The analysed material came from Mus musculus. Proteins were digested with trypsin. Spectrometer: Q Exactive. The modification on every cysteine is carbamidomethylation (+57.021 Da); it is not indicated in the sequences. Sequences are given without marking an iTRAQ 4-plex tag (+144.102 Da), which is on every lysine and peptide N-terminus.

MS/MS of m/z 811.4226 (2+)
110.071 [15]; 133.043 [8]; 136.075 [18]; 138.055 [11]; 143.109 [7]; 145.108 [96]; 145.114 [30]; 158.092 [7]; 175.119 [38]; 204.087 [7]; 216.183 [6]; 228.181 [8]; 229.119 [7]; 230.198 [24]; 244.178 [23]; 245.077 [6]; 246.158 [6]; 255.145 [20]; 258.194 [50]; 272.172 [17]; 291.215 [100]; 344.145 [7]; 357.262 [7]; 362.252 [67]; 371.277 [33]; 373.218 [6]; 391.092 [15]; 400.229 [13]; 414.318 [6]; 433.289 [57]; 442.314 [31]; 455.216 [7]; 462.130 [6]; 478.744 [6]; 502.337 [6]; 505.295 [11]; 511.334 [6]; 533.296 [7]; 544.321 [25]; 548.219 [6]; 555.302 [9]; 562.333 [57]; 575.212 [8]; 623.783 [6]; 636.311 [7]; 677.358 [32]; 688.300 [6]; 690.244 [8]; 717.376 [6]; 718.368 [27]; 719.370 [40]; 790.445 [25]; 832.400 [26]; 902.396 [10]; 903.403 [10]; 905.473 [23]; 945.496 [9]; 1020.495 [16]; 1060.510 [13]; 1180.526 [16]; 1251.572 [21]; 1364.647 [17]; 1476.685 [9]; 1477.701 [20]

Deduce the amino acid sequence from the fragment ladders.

The precursor at m/z 811.4226 with charge 2+ has a neutral mass of 1620.831 Da.

y fragments, read from the C-terminus, starting with one water and one proton (19.018):
y1 291.215: +272.197 = K(+144.10)
y2 362.252: +71.037 = A
y3 433.289: +71.037 = A
y4 562.333: +129.044 = E
y5 677.358: +115.025 = D
y6 790.445: +113.087 = L/I
y7 905.473: +115.028 = D
y8 1020.495: +115.022 = D
y9 1180.526: +160.031 = C(+57.02)
y10 1251.572: +71.046 = A
y11 1364.647: +113.075 = L/I
Whole peptide (MH+) minus the last y ion: 257.19 = L/I with the terminal +144.10

Starting from a proton (1.007), the b series reads from the N-terminus:
b1 258.194: +257.187 = L/I with the terminal +144.10
b2 371.277: +113.083 = L/I
b3 442.314: +71.037 = A
b5 717.376: +275.062 = a gap, perhaps C(+57.02) + D
b6 832.400: +115.024 = D
b8 1060.510: +228.110 = a gap, perhaps D + L/I, or E + V, or M + P

The peptide in the match is ILACDDLDEAAK, at 1620.827 Da by calculation. The mass differences alone cannot distinguish L from I.

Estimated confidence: near certain
Peak labels:
y(1) 291.215
y(2) 362.252
y(3) 433.289
y(4) 562.333
y(5) 677.358
y(6) 790.445
y(7) 905.473
y(8) 1020.495
y(9) 1180.526
y(10) 1251.572
y(11) 1364.647
b(1) 258.194
b(2) 371.277
b(3) 442.314
b(5) 717.376
b(6) 832.400
b(8) 1060.510
y(4)-H2O 544.321
a(1) 230.198
a(3) 414.318
int(DL) 229.119
int(DE) 245.077
int(DDL) 344.145
int(CDD) 391.092
int(ACDD) 462.130
immonium C(cam) 133.043
intact tag 145.108